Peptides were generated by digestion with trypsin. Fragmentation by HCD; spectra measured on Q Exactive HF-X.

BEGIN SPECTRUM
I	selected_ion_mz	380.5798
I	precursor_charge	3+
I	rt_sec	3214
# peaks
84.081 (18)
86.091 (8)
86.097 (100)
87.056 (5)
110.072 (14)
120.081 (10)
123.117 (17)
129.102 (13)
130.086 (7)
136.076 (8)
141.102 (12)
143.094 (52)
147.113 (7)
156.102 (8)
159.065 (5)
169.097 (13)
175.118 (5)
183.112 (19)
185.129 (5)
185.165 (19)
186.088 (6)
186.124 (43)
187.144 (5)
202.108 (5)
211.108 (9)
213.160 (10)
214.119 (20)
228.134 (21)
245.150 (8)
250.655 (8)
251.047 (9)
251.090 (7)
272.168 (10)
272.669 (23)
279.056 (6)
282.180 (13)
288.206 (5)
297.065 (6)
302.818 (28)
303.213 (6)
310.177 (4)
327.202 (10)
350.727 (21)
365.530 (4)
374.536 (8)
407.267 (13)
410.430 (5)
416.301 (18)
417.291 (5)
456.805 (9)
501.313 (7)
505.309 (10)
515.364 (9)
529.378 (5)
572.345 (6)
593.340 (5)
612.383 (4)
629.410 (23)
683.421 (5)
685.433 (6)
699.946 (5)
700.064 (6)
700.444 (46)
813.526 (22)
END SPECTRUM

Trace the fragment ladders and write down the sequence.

The precursor m/z of 380.5798 at charge 3+ translates to a neutral mass of 1138.718 Da.

y series, read from the C-terminus, starting from water plus a proton (19.018):
y1 147.113: +128.095 = K
y2 303.213: +156.100 = R
y3 416.301: +113.088 = L/I
y4 515.364: +99.063 = V
y5 629.410: +114.046 = N
y6 700.444: +71.034 = A
y7 813.526: +113.082 = L/I
Beyond the last y ion, up to the whole peptide (MH+): 326.20 = an unassigned stretch

The b ions, taken from the N-terminus, build up from a proton (1.007):
b2 228.134: +227.127 = a gap consistent with A + R, or L/I + N, or Q + V
b3 327.202: +99.068 = V

So far the sequence reads [227.127]VLANVLRK, with masses in place of the unread parts. L stands for leucine or isoleucine, which have the same mass.

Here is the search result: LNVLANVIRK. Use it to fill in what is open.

The gap of 227.127 is LN, calculated 227.127.
Its calculated mass is 1138.719 Da, and the precursor gives 1138.718.

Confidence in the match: firm, 99%
Marked peaks: 84.08 = imm(K-NH3), 86.10 = imm(L/I), 87.06 = imm(N), 129.10 = y1-H2O, 130.09 = y1-NH3, 147.11 = y1, 185.13 = int(LA), 185.17 = int(VL-CO), 186.09 = int(AN), 186.12 = int(NV-CO), 211.11 = b2-NH3, 213.16 = int(VL), 214.12 = int(NV), 228.13 = b2, 303.21 = y2, 310.18 = b3-NH3, 327.20 = b3, 350.73 = y6(2+), 407.27 = y7(2+), 416.30 = y3, 456.81 = y8(2+), 505.31 = y9-NH3(2+), 515.36 = y4, 612.38 = y5-NH3, 629.41 = y5, 683.42 = y6-NH3, 700.44 = y6, 813.53 = y7